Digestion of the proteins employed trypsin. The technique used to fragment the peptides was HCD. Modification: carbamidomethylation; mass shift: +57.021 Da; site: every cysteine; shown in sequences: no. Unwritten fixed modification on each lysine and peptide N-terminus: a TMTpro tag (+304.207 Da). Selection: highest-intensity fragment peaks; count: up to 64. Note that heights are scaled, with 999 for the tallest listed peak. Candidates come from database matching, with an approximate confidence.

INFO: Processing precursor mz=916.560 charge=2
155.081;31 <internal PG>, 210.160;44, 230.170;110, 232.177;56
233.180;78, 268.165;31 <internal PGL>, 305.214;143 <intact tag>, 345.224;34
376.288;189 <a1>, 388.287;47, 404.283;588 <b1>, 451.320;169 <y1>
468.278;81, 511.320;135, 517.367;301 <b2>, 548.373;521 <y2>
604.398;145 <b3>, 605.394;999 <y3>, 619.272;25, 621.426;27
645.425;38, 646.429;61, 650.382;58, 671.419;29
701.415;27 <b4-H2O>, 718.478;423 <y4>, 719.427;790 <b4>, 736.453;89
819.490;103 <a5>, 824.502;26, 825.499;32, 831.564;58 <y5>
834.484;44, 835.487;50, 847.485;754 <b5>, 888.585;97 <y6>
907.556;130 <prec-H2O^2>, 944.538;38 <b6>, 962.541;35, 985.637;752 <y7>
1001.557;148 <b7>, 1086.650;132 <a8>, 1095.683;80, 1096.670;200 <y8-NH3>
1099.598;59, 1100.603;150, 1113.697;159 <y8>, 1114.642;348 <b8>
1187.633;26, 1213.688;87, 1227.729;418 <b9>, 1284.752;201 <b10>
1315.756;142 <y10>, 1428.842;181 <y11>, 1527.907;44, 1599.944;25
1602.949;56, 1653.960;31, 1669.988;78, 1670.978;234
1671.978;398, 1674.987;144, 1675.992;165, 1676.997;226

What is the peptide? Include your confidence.
VLSDQPGLLGPK (confidence 99%)

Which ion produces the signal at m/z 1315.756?
You are looking at y10 at m/z 1315.756, which corresponds to the last 10 residues (SDQPGLLGPK), charge 1+.

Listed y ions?
y1, y2, y3, y4, y5, y6, y7, y8, y10 and y11.

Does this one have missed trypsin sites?
Zero.